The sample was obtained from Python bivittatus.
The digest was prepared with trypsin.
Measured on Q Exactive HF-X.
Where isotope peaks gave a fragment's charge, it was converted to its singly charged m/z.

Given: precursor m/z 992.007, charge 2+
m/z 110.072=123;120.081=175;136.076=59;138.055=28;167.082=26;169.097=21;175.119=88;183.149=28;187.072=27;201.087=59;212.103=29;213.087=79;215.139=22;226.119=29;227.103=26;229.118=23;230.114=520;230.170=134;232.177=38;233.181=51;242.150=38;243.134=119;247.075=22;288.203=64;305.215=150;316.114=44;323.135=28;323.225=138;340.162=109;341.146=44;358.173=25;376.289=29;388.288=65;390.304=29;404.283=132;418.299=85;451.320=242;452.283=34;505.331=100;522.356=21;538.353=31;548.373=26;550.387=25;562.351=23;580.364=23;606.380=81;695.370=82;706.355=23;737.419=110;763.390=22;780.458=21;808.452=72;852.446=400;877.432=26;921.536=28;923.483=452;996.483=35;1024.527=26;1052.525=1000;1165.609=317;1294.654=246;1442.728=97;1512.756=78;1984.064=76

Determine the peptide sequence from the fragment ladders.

Taking the precursor at m/z 992.007 with its charge of 2+, we get a neutral mass of 1981.999 Da.

b ladder from the N-terminus, baseline proton = 1.007:
b1 404.283: +403.276 = V with the terminal +304.21
b2 505.331: +101.048 = T
b3 606.380: +101.049 = T
b4 737.419: +131.039 = M
b5 852.446: +115.027 = D
b6 923.483: +71.037 = A
b7 1052.525: +129.042 = E
b8 1165.609: +113.084 = L/I
b9 1294.654: +129.045 = E
b11 1512.756: +218.102 = a gap that could be A + F
MH+ minus water minus the last b ion: 452.24 = an unread stretch

Putting the steps together: [TMTpro]-VTTMDAELE(218.102 Da)(452.24 Da). This is not a full sequence. Read L as L or I.

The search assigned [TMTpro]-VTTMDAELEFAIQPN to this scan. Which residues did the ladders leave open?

FA weighs 218.106, for the gap of 218.102.
IQPN weighs 452.238, for the gap of 452.24.
Its calculated mass is 1981.999 Da, and the precursor gives 1981.999.

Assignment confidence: almost certain, 99%
Assignments: 1052.525 (b(7)), 230.114 (y(2)), 923.483 (b(6)), 852.446 (b(5)), 1165.609 (b(8)), 1294.654 (b(9)), 120.081 (Imm-F), 305.215 (intact tag), 404.283 (b(1)), 243.134 (int. EL), 737.419 (b(4)), 340.162 (y(3)-H2O), 505.331 (b(2)), 606.380 (b(3)), 213.087 (y(2)-NH3), 1512.756 (b(11)), 201.087 (int. AE), 316.114 (int. DAE), 341.146 (y(3)-NH3), 242.150 (int. IQ), 376.289 (a(1)), 226.119 (int. QP), 212.103 (y(2)-H2O), 187.072 (int. DA), 1024.527 (a(7)), 358.173 (y(3)), 247.075 (int. MD), 215.139 (int. EL-CO)